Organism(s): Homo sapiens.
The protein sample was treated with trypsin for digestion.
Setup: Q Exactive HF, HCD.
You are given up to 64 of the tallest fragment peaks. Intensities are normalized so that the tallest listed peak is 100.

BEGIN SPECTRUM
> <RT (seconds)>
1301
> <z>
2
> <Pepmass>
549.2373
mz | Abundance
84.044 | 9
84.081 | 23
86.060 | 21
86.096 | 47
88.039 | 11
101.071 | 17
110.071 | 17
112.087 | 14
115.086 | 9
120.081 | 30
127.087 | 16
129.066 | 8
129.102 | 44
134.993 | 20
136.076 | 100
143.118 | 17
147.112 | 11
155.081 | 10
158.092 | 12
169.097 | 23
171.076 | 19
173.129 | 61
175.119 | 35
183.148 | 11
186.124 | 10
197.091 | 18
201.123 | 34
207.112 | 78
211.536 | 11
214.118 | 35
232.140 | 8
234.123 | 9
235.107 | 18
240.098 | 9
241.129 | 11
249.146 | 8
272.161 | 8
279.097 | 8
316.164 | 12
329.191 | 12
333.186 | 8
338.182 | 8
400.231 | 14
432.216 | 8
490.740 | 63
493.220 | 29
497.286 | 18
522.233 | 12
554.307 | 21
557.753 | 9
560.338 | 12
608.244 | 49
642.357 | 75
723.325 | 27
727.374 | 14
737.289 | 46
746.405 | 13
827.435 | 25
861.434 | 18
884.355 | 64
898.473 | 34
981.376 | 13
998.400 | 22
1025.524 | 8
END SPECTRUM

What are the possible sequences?
VNFEDC[Carbamidomethyl]TGR, probability 99%

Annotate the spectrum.
84.044 (E-H2O immonium); 88.039 (D immonium); 112.087 (R-NH3 immonium); 120.081 (F immonium); 158.092 (y1-NH3); 175.119 (y1); 186.124 (a2); 197.091 (b2-NH3); 214.118 (b2); 232.140 (y2); 316.164 (y3-NH3); 333.186 (y3); 493.220 (y4); 608.244 (y5); 737.289 (y6); 884.355 (y7); 981.376 (y8-NH3); 998.400 (y8)

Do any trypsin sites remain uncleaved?
Zero missed sites.

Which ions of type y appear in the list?
y1, y2, y3, y4, y5, y6, y7 and y8.

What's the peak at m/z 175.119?
m/z 175.119 = y1; the last residue (R), charge 1+.